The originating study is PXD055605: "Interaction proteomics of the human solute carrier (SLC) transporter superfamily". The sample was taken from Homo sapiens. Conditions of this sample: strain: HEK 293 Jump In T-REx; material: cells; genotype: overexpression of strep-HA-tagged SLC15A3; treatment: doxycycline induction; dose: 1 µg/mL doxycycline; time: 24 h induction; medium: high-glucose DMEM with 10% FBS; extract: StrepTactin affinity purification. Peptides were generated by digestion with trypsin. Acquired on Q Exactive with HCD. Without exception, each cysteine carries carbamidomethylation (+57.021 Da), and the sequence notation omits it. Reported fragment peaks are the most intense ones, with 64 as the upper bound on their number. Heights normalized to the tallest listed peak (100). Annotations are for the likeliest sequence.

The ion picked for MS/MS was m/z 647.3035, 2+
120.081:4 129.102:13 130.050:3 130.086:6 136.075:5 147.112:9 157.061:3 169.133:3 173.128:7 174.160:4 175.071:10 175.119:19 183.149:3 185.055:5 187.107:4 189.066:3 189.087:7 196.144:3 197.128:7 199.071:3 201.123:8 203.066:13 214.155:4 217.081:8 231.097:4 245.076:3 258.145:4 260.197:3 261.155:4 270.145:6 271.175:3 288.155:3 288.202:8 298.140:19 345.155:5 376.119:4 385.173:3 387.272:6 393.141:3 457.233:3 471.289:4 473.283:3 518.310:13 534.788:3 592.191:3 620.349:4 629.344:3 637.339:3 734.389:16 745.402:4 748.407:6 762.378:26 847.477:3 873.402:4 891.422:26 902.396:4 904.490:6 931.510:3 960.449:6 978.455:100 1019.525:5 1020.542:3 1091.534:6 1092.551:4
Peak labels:
173.128 int. SI-CO
175.071 a2
175.119 y1
185.055 b2-H2O
189.087 int. SE-CO
199.071 int. SE-H2O
201.123 int. SI
203.066 b2
217.081 int. SE
245.076 int. ED
271.175 y2-NH3
288.155 a3
288.202 y2
298.140 b3-H2O
376.119 int. DEM
385.173 b4-H2O
387.272 y3
518.310 y4
629.344 y5-H2O
762.378 y6
873.402 y7-H2O
891.422 y7
960.449 y8-H2O
978.455 y8
1091.534 y9
Rank 1: DSISEDEMVLR [high, 99%]
Modifications: none
Formula: C52H88N14O22S
Calculated mass: 1292.5918 Da
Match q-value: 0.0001
Source protein: WD and tetratricopeptide repeats protein 1 (WDTC1, Q8N5D0)
Position in protein: 510-520
Measured neutral mass: 1292.592 Da
Residues the ladder does not order: D1-S2, D6-E7